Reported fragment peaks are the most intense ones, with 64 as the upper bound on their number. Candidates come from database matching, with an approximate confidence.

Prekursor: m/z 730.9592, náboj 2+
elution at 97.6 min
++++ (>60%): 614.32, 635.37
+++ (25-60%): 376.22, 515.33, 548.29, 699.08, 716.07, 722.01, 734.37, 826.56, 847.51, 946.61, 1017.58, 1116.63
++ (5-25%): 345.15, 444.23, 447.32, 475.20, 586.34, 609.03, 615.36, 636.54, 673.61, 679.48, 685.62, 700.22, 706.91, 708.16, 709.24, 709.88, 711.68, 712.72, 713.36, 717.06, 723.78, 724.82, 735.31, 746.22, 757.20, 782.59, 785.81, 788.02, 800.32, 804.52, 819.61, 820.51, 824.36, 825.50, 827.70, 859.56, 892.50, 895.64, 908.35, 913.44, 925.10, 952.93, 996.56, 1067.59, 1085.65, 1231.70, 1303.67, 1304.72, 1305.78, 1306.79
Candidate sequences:
  (tmt)-DVAVLVSTAK(tmt) (99%)
Precursor error: +1.6 ppm
Backbone bonds with an ion: 9 of 9
Protein match: Schlafen family member 11 (SLFN11, Q7Z7L1)
Taxon: Homo sapiens
Precursor neutral mass: 1459.904 Da
Annotation:
| m/z | ion |
|---|---|
| 614.32 | b4 |
| 635.37 | y4 |
| 826.56 | b6 |
| 515.33 | b3 |
| 847.51 | y6 |
| 722.01 | p-H2O^2 |
| 376.22 | y1 |
| 1017.58 | y8 |
| 548.29 | y3 |
| 946.61 | y7 |
| 734.37 | y5 |
| 1116.63 | y9 |
| 447.32 | y2 |
| 444.23 | b2 |
| 345.15 | b1 |
| 827.70 | b6 13C |
| 913.44 | b7 |
| 1067.59 | b9-H2O |
| 996.56 | b8-H2O |
| 636.54 | y4 13C |
| 735.31 | y5 13C |
| 615.36 | b4 13C |
| 1085.65 | b9 |
| 586.34 | a4 |

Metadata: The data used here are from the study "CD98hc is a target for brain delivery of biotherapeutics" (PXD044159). Species of origin: Homo sapiens. Proteins were proteolysed with trypsin. Acquisition details: instrument Orbitrap Fusion, fragmentation CID. MS2 resolution: low (0.5 m/z tolerance).